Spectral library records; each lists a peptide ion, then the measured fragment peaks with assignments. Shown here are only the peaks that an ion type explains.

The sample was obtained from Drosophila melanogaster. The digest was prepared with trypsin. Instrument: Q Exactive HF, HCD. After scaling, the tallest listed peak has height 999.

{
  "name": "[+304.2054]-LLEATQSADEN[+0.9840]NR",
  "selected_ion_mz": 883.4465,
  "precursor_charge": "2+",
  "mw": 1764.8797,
  "peaks": [[101.070, 33, "immonium Q"], [102.054, 36, "immonium E"], [112.086, 44, "immonium R-NH3"], [158.091, 39, "y1-NH3"], [175.117, 183, "y1"], [271.148, 13, "y2-H2O"], [272.133, 141, "y2-NH3"], [289.158, 999, "y2"], [305.206, 108, "cleaved tag"], [386.172, 34, "y3-H2O"], [390.293, 30, "a1"], [404.186, 70, "y3"], [418.289, 280, "b1"], [503.378, 11, "a2"], [531.370, 72, "b2"], [533.226, 110, "y4"], [632.415, 11, "a3"], [660.415, 88, "b3"], [731.447, 30, "b4"], [806.310, 13, "y7"], [832.483, 20, "b5"], [960.558, 21, "b6"], [1106.454, 32, "y10"], [1235.492, 36, "y11"], [1348.563, 34, "y12"], [1477.690, 26, "b11"]]
}
Estimated probability: 0.99